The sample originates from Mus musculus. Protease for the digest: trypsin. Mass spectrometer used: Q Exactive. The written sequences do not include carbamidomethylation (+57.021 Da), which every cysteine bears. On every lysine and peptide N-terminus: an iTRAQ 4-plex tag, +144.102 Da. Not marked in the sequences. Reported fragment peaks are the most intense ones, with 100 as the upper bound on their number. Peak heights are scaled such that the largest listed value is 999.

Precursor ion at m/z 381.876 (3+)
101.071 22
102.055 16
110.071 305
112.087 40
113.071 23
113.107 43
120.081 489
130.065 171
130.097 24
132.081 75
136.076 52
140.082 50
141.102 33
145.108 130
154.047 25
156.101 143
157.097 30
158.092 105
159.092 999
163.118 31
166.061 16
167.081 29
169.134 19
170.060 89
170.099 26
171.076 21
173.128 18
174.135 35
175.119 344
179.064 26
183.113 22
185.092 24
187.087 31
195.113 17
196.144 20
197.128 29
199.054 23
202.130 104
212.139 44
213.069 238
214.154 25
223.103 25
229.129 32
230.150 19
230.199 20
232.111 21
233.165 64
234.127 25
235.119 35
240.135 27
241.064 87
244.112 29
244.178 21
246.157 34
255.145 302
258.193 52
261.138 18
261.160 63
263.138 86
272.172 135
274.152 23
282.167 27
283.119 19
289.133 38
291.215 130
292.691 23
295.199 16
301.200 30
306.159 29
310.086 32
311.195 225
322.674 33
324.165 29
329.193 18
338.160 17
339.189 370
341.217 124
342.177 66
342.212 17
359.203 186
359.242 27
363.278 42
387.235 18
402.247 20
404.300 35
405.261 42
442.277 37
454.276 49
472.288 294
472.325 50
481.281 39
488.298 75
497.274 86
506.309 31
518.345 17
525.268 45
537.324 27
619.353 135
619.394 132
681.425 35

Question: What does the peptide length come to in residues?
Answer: 8 amino acid residues.

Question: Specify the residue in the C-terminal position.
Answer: R = arginine.

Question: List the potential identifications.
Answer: GHWFLSPR
Match probability: 99%

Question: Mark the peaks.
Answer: 175.119 -> y1+ | 272.172 -> y2+ | 359.203 -> y3+ | 472.288 -> y4+ | 619.353 -> y5+ | 202.130 -> b1+ | 339.189 -> b2+ | 170.099 -> b2++ | 525.268 -> b3+ | 263.138 -> b3++ | 158.092 -> y1-NH3+ | 255.145 -> y2-NH3+ | 342.177 -> y3-NH3+ | 454.276 -> y4-H2O+ | 174.135 -> a1+ | 311.195 -> a2+ | 497.274 -> a3+ | 157.097 -> internal-SP-CO | 167.081 -> internal-SP-H2O | 185.092 -> internal-SP | 233.165 -> internal-FL-CO | 261.160 -> internal-FL | 110.071 -> immonium H | 112.087 -> immonium R-NH3 | 120.081 -> immonium F | 159.092 -> immonium W | 145.108 -> tag ion

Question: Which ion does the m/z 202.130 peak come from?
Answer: The ion b1+ accounts for m/z 202.130: the first residue (G), charge 1+.

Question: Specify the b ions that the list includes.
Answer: b1, b2 and b3.